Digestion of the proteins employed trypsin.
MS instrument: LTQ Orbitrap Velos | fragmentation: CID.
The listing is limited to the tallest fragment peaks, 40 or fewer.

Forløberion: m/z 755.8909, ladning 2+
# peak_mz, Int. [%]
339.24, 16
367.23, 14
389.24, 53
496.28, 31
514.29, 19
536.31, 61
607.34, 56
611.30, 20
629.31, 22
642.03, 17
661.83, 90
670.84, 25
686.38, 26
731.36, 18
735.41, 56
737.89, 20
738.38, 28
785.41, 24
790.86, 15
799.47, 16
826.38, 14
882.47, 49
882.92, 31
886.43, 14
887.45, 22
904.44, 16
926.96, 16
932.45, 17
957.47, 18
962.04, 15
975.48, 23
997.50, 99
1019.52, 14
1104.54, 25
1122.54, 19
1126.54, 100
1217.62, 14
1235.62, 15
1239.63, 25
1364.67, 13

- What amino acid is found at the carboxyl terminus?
  K, lysine.

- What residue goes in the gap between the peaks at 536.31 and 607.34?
  The match is alanine (A): gap 71.03, residue mass 71.04.

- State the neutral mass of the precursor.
  Mass (neutral) 1509.767 Da, computed as (m/z − 1.00728) × 2.

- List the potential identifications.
  LGTLEDFQAFLEK
Reliability: 0.99
Other candidates: none

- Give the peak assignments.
  - 367.23: b4-H2O+
- 389.24: y3+
- 496.28: b5-H2O+
- 514.29: b5+
- 536.31: y4+
- 607.34: y5+
- 611.30: b6-H2O+
- 629.31: b6+
- 661.83: y11-H2O++
- 670.84: y11++
- 735.41: y6+
- 882.47: y7+
- 886.43: b8-H2O+
- 904.44: b8+
- 957.47: b9-H2O+
- 975.48: b9+
- 997.50: y8+
- 1104.54: b10-H2O+
- 1122.54: b10+
- 1126.54: y9+
- 1217.62: b11-H2O+
- 1235.62: b11+
- 1239.63: y10+
- 1364.67: b12+

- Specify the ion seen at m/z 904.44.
  The ion observed at m/z 904.44 is b8+. It represents the first 8 residues (LGTLEDFQ), charge 1+.

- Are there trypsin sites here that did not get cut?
  No site was missed.